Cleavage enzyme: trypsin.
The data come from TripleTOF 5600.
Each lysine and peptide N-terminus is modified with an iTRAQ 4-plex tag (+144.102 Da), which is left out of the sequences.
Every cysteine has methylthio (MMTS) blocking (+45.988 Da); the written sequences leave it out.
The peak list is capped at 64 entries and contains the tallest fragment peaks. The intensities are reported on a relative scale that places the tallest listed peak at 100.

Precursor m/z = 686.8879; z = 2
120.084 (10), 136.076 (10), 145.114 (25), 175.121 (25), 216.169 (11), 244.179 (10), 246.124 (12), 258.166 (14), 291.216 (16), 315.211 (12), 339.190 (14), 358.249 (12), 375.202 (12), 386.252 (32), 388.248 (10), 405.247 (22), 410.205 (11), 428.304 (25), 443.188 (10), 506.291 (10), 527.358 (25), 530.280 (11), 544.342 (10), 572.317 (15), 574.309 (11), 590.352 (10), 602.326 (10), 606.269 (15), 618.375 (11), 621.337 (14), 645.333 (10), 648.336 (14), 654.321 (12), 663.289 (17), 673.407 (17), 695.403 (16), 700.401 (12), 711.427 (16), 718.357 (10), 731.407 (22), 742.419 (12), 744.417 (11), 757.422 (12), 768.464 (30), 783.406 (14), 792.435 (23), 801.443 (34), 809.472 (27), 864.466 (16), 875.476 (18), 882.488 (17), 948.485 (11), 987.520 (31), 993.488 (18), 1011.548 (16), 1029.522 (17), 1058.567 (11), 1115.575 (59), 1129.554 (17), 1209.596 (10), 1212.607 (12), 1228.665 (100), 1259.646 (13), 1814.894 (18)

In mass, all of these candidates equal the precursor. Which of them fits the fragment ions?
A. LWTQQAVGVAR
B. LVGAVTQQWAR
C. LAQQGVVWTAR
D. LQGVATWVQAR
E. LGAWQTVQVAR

Answer: E (LGAWQTVQVAR).

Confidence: 0.99
Interpreted peaks: 1115.575 y10, 801.443 b6, 386.252 b3, 987.520 y8, 175.121 y1, 882.488 b7-H2O, 673.407 y6, 1011.548 b8-NH3, 315.211 b2, 700.401 b5, 1058.567 y9